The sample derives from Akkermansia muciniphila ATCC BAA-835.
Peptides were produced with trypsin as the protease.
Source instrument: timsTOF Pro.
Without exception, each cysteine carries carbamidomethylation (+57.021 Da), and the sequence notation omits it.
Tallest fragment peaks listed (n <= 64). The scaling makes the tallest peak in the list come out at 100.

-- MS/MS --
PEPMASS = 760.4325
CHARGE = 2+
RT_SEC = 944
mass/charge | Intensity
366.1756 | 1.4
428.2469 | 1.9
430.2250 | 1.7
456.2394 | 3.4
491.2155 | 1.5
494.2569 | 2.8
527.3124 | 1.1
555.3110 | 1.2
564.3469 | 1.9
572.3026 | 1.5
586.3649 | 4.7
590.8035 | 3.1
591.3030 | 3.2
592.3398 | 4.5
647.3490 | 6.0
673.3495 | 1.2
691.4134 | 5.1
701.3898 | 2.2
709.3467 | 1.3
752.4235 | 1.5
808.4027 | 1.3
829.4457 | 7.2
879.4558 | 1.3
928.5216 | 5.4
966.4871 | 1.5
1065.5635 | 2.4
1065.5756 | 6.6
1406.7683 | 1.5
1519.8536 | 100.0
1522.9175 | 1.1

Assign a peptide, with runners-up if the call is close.
IIIDHVQDGVALAR, 0.99

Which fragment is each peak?
1519.85,precursor
829.45,y8
1065.58,y10
647.35,y12^2
928.52,y9
691.41,b6
586.36,y6
592.34,b5
591.30,y11^2 13C
590.80,y11^2
701.39,y7
564.35,a5
1406.77,y13
572.30,b11-H2O^2
366.18,int. IDH
Probable co-eluting peptide: VGEGIVSAVGSAPSYK [z=2] - y4 494.26, b6 555.31, y7 709.35, y9 879.46, y10 966.49